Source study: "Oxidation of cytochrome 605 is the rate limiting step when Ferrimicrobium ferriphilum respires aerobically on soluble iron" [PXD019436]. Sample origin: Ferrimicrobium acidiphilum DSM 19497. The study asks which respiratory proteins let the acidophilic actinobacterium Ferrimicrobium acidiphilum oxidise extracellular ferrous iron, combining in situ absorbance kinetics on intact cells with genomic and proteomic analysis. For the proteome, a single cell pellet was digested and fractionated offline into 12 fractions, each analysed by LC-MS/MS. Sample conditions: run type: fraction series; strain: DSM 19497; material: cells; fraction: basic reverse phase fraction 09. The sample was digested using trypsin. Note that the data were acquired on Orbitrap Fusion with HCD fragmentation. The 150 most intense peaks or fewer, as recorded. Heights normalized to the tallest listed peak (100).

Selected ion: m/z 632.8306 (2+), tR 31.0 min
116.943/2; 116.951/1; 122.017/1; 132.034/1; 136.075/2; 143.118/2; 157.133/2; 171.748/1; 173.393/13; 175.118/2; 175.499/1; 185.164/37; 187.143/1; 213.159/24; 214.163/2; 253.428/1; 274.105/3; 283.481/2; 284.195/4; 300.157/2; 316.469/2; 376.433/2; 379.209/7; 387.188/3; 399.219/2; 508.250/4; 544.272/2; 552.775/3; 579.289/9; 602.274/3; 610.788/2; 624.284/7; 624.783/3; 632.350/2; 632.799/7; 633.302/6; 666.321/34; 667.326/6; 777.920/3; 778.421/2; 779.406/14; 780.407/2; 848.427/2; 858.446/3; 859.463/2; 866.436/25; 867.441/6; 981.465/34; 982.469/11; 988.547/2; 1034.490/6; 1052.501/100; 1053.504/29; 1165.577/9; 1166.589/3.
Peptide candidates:
- VLADSLSAEGFR 0.99
Chemical formula: C55H89N15O19
Error: +0.6 ppm
Matched intensity: 83%
Cleavages seen: 10 of 11
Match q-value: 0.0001
Neutral mass: 1263.647 Da
Order not shown by the fragments: G10-F11
Annotated peaks:
* 175.118 = y1
* 185.164 = a2
* 213.159 = b2
* 214.163 = b2 13C
* 274.105 = internal ADS
* 284.195 = b3
* 300.157 = internal LAD
* 379.209 = y3
* 387.188 = internal LADS
* 399.219 = b4
* 508.250 = y4
* 579.289 = y5
* 666.321 = y6
* 667.326 = y6 13C
* 779.406 = y7
* 780.407 = y7 13C
* 848.427 = y8-H2O
* 866.436 = y8
* 867.441 = y8 13C
* 981.465 = y9
* 982.469 = y9 13C
* 1034.490 = y10-H2O
* 1052.501 = y10
* 1053.504 = y10 13C
* 1165.577 = y11
* 1166.589 = y11 13C